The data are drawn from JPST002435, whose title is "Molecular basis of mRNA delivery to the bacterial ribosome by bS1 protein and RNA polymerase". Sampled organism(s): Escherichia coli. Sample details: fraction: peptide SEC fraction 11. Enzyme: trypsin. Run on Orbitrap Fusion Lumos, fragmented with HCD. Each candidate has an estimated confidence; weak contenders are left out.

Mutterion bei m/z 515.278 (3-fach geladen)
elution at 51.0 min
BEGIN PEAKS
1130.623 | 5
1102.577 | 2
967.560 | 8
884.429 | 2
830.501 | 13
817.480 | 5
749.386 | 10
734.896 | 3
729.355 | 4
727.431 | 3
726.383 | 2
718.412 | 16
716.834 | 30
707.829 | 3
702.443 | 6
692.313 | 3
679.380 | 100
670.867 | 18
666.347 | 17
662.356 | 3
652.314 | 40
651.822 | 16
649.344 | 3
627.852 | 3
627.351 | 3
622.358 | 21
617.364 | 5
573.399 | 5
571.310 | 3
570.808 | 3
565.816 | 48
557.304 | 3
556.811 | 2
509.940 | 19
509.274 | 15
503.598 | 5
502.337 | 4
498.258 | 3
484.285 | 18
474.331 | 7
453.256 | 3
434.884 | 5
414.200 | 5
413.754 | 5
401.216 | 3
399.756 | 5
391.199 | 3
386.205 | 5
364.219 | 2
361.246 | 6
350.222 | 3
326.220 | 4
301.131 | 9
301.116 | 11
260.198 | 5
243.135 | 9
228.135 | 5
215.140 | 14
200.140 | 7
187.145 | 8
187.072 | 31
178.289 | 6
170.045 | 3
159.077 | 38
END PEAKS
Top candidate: GENLYHQEVLTLK (confidence 0.99)
Modifications: none
Elemental formula: C69H110N18O22
Calculated mass: 1542.8042 Da
Bonds covered: 10 of 12
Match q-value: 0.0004
Observed mass: 1542.812 Da
Order not fixed by the main ion series: G1-E2, L12-K13
Identified fragments: a2 = 159.077; b2 = 187.072; internal-LT-CO = 187.145; internal-NL-CO = 200.140; internal-LT = 215.140; internal-NL = 228.135; y2 = 260.198; b3 = 301.116; internal-YH = 301.131; y3 = 361.246; a4 = 386.205; internal-NLY = 391.199; b4 = 414.200; y11^3 = 453.256; y4 = 474.331; y8^2 = 484.285; prec-H2O^3 = 509.274; y9-H2O^2 = 556.811; y9-NH3^2 = 557.304; y9^2 = 565.816; y5 = 573.399; y10^2 = 622.358; y11-NH3^2 = 670.867; y11^2 = 679.380; y6 = 702.443; y12-H2O^2 = 734.896; y7 = 830.501; y8 = 967.560; y9 = 1130.623
Probable co-eluting peptide: RKPTMLVTDLTLR/3 at m/z 515.31, with y4 = 502.337; y5 = 617.364; y6 = 718.412; b6 = 727.431; y7 = 817.480